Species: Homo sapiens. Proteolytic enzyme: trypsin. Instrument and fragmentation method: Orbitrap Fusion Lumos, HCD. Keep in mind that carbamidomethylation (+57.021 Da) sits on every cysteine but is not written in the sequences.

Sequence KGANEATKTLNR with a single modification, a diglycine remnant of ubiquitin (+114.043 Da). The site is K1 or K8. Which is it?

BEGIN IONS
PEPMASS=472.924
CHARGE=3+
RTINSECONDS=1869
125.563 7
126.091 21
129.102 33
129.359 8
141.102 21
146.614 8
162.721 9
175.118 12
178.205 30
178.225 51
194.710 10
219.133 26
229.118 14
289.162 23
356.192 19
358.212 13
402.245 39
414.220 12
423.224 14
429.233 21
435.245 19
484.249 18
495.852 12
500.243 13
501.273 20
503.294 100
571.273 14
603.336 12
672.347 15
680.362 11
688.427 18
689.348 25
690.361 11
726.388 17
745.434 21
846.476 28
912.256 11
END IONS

The modification is on K8: KGANEATK(+114.04)TLNR. It is K8, and not K1, that fits b6 at 571.273, y5 at 745.434 and y6 at 846.476.

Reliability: firm, 99%
Identified fragments: {"175.118": "y1", "289.162": "y2", "402.245": "y3", "503.294": "y4", "745.434": "y5", "846.476": "y6", "500.243": "b5", "571.273": "b6"}